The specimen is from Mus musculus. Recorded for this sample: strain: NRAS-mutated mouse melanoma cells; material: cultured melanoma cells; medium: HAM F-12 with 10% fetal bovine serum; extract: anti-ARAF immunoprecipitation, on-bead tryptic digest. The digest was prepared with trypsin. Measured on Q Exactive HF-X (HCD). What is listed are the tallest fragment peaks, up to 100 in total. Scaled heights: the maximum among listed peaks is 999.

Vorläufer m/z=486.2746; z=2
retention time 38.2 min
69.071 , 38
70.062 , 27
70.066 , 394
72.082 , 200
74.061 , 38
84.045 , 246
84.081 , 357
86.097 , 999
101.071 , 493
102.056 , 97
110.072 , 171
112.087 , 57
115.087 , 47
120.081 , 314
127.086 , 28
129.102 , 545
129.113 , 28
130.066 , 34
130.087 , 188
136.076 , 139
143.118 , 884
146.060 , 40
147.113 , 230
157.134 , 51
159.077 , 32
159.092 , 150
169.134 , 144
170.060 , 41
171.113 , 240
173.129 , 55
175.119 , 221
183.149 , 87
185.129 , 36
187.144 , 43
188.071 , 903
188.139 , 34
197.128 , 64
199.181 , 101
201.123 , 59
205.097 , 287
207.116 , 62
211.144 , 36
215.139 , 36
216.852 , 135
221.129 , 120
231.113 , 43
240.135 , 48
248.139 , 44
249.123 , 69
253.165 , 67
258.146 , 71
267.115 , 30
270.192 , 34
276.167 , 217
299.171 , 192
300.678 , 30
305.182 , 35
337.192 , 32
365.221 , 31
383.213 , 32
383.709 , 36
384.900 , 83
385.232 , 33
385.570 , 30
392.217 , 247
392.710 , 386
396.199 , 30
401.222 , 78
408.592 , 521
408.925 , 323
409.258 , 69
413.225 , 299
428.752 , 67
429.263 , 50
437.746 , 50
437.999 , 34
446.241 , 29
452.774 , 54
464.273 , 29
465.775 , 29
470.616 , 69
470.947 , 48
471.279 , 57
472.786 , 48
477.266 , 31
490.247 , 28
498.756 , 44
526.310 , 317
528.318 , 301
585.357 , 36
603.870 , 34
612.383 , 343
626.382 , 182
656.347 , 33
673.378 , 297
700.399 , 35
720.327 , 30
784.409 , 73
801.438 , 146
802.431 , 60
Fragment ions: 175.119 (y1); 276.167 (y2); 413.225 (y3); 526.310 (y4); 673.378 (y5); 337.192 (y5++); 801.438 (y6); 401.222 (y6++); 171.113 (b2); 299.171 (b3); 446.241 (b4); 396.199 (y3-NH3); 656.347 (y5-NH3); 784.409 (y6-NH3); 392.217 (y6-H2O++); 392.710 (y6-NH3++); 143.118 (a2); 477.266 (prec-H2O++); 74.061 (T immonium); 84.045 (Q-NH3 immonium); 86.097 (L/I immonium); 101.071 (Q immonium); 110.072 (H immonium); 112.087 (R-NH3 immonium); 120.081 (F immonium); 129.113 (R immonium)
Matches:
1. GLQFLHTR 0.99
Mods: none
Molecular formula: C44H70N14O11
Monoisotopic mass: 970.5348 Da
Mass error: -0.2 ppm
Bond coverage: 6 of 7
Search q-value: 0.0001
Observed mass: 970.535 Da